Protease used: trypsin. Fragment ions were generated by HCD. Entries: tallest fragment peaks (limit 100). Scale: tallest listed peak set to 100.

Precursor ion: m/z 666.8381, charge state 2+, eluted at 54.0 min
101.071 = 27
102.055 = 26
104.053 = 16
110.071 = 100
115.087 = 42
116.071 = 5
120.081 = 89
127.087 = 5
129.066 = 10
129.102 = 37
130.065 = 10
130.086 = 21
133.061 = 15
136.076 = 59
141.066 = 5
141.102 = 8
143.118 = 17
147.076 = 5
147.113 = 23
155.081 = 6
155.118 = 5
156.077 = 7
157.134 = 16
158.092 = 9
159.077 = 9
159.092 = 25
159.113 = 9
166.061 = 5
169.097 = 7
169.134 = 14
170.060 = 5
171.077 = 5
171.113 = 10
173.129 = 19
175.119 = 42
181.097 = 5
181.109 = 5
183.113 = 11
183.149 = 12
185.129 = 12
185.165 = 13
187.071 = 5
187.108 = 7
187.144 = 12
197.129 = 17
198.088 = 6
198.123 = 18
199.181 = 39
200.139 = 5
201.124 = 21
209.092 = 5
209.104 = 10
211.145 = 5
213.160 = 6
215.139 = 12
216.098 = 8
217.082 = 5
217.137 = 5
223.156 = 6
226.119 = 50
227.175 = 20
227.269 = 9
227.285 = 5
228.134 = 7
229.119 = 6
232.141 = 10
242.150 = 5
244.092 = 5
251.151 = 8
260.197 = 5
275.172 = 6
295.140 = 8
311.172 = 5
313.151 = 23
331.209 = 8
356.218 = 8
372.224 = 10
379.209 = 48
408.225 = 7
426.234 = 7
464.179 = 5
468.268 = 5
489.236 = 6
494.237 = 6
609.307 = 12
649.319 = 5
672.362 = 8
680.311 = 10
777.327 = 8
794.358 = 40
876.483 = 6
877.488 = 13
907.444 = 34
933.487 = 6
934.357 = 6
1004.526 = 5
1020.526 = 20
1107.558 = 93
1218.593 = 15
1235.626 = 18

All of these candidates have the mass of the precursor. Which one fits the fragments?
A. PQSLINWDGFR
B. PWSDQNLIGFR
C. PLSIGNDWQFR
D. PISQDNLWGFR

The answer is PQSLINWDGFR, option A.

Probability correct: 0.99
Assigned peaks: y1 +R (175.119), y3 +GF (379.209), y4 +D (494.237), y5 +W (680.311), y6 +N (794.358), y7 +I (907.444), y8 +L (1020.526), y9 +S (1107.558), y10 +Q (1235.626), b2 +PQ (226.119), b3 +S (313.151), b4 +L (426.234), y1-NH3 (158.092), y6-NH3 (777.327), y10-NH3 (1218.593), y10-H2O++ (609.307), b2-NH3 (209.092), b3-H2O (295.140), b4-H2O (408.225), a2 (198.123), Q immonium (101.071), F immonium (120.081), W immonium (159.092)